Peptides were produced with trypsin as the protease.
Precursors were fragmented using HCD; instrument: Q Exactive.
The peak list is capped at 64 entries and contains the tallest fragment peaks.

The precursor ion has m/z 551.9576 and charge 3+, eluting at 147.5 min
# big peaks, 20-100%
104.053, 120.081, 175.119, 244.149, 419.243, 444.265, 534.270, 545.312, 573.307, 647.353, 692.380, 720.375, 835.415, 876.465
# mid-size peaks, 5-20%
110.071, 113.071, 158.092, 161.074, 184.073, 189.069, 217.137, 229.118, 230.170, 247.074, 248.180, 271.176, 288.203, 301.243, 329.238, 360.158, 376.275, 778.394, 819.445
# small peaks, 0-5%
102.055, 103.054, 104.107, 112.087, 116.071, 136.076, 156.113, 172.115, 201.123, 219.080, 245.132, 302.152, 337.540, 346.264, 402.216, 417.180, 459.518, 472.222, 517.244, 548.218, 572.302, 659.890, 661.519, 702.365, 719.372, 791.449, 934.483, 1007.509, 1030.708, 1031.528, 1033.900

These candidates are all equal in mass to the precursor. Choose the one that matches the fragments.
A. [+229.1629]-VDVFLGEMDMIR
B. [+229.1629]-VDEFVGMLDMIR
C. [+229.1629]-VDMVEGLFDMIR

Pick B, [+229.1629]-VDEFVGMLDMIR.

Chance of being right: 99%
Explained peaks:
573.307,b3
120.081,immonium F
720.375,b4
835.415,y7
419.243,y3
444.265,b2
175.119,y1
534.270,y4
104.053,immonium M
692.380,a4
647.353,y5
876.465,b6
545.312,a3
230.170,intact tag
217.137,int(ML-28)
189.069,int(GM)
329.238,b1
271.176,y2-17
161.074,int(GM-28)
360.158,int(MLD)
778.394,y6
158.092,y1-17
819.445,b5
288.203,y2
247.074,int(DM)
301.243,a1
229.118,int(LD)
417.180,int(GMLD)
245.132,int(ML)
934.483,y8
402.216,y3-17
791.449,a5
517.244,y4-17
219.080,int(DM-28)
102.055,immonium E
702.365,b4-18
112.087,immonium R-17
201.123,int(LD-28)
1007.509,b7
302.152,int(GML)